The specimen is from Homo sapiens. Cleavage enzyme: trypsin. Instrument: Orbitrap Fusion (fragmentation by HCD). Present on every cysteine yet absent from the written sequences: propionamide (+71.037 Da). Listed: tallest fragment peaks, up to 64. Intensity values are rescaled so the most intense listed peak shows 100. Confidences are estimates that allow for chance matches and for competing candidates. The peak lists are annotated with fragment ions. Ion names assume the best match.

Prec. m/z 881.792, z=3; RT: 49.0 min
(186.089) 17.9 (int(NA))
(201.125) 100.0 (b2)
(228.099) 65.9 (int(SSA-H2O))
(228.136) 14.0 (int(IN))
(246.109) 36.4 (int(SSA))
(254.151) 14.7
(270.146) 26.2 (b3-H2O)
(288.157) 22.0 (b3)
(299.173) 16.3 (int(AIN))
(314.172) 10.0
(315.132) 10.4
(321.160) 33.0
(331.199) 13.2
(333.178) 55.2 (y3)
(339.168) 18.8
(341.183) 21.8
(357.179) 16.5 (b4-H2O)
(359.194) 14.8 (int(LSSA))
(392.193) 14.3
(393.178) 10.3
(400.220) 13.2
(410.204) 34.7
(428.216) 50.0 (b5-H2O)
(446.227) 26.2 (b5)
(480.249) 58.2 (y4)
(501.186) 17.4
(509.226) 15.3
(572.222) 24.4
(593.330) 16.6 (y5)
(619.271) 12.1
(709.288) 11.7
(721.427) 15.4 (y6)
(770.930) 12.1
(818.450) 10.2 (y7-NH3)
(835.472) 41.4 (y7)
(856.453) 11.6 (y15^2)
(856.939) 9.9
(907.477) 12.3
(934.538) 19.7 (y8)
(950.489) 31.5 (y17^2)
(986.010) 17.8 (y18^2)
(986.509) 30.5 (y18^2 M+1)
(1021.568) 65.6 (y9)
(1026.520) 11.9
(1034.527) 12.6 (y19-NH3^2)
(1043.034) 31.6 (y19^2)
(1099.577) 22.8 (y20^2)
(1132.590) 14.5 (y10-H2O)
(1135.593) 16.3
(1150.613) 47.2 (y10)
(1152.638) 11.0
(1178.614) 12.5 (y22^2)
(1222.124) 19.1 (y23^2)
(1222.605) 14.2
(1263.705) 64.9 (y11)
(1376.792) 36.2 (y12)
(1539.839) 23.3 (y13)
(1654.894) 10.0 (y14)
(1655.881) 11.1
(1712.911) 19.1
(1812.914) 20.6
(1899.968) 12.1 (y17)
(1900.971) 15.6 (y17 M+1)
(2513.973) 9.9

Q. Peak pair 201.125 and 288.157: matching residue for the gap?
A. Taking the difference yields 87.032, in agreement with serine (S), residue mass 87.032.

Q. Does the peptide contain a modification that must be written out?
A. Yes. Modification(s): deamidation on N12.

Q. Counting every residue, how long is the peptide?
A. Residue count: 25.

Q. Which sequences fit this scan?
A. SLSSAINASTGN[+0.9840]YLLESVNKLFGEK - 95%